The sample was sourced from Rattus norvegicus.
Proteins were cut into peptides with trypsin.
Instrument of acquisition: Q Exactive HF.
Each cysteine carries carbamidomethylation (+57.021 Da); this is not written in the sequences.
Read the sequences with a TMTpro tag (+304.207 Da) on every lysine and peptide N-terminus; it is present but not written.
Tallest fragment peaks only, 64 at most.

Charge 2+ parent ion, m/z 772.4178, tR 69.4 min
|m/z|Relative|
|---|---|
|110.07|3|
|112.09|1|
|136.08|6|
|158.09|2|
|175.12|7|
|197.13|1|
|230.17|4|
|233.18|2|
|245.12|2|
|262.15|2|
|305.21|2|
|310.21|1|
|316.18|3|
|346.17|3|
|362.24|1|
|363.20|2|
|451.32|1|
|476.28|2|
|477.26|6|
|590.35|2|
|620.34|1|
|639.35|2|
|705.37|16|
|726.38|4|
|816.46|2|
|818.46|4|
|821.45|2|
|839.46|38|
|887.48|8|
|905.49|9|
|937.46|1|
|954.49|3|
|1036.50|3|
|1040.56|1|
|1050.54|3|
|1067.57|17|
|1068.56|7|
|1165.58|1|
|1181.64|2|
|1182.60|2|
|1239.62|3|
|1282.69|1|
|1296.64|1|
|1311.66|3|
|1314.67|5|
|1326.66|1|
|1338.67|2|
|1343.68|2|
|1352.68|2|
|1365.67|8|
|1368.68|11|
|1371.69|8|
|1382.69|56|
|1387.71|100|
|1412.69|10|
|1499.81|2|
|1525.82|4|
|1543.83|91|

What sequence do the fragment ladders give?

Precursor record: m/z 772.4178 | charge 2+ | neutral mass 1542.821 Da.

We read the y series from the C-terminus, starting from water plus a proton (19.018):
y1 175.12: +156.10 = R
y2 262.15: +87.03 = S
y3 363.20: +101.05 = T
y4 476.28: +113.08 = L/I
y5 639.35: +163.07 = Y
y6 726.38: +87.03 = S
y7 839.46: +113.08 = L/I
y8 954.49: +115.03 = D
y9 1067.57: +113.08 = L/I
y10 1182.60: +115.03 = D
Subtracting the last y ion from MH+: 361.23 = G with the terminal +304.21

b ions, from the N-terminus, starting at a proton (1.007):
b1 362.24: +361.23 = G with the terminal +304.21
b2 477.26: +115.02 = D
b3 590.35: +113.09 = L/I
b4 705.37: +115.02 = D
b5 818.46: +113.09 = L/I
b6 905.49: +87.03 = S
b7 1068.56: +163.07 = Y
b8 1181.64: +113.08 = L/I
b9 1282.69: +101.05 = T
The last b ion falls 243.13 short of MH+ minus water, which corresponds to perhaps R + S (order unknown)

Peptide matched to the spectrum: GDLDISYITSR, computed mass 1542.821 Da. The masses do not tell L from I, so that choice is not read from the ladders.

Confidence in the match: confident, 99%
Explained peaks: y_1+ at 175.12, y_2+ at 262.15, y_3+ at 363.20, y_4+ at 476.28, y_5+ at 639.35, y_6+ at 726.38, y_7+ at 839.46, y_8+ at 954.49, y_9+ at 1067.57, y_10+ at 1182.60, b_1+ at 362.24, b_2+ at 477.26, b_3+ at 590.35, b_4+ at 705.37, b_5+ at 818.46, b_6+ at 905.49, b_7+ at 1068.56, b_8+ at 1181.64, b_9+ at 1282.69, y_1-NH3+ at 158.09, y_2-NH3+ at 245.12, y_3-NH3+ at 346.17, y_7-H2O+ at 821.45, y_8-NH3+ at 937.46, y_10-NH3+ at 1165.58, b_6-H2O+ at 887.48, b_7-H2O+ at 1050.54, a_7+ at 1040.56, p+ at 1543.83, immonium R-NH3 at 112.09, immonium Y at 136.08, intact tag at 305.21